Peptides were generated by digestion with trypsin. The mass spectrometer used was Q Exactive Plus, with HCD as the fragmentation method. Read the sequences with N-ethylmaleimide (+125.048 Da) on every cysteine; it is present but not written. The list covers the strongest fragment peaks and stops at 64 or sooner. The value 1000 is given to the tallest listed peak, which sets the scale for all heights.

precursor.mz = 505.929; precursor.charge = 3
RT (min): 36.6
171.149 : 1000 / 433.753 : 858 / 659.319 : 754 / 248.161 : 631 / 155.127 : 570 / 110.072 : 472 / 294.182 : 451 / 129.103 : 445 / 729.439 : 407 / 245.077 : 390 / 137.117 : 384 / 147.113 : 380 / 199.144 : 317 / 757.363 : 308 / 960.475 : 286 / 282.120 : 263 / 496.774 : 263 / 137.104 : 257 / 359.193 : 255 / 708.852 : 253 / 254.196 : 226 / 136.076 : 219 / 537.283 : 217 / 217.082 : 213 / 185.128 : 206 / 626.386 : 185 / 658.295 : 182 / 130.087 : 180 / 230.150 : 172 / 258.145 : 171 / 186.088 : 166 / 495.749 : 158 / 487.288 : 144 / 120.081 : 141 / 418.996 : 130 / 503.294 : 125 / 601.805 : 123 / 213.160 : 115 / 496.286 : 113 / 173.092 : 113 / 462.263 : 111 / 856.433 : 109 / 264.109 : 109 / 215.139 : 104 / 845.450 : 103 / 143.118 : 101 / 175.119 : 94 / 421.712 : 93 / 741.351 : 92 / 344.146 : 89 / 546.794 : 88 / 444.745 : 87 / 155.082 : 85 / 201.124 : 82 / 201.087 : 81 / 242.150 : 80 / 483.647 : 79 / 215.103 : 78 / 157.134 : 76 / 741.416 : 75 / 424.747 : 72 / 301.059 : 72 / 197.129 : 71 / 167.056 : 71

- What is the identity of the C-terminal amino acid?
  Lysine (K).

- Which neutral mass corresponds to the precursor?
  Evaluating 3 × (m/z − 1.00728) gives 1514.765 Da.

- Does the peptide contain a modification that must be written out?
  No, none to report.

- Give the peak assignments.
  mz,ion
129.103,y1-18
130.087,y1-17
147.113,y1
171.149,a2
199.144,b2
344.146,int VDE
503.294,y4
537.283,y9^2
601.805,y10^2
659.319,y11^2
708.852,y12^2
845.450,y7
960.475,y8

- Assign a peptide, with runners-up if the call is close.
  1) VVDEIDDQVNNKK (0.99)

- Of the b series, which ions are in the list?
  b2.

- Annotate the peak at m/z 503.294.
  You are looking at y4 at m/z 503.294, which corresponds to the last 4 residues (NNKK), charge 1+.

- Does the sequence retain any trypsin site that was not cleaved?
  The sequence shows 1: after K12.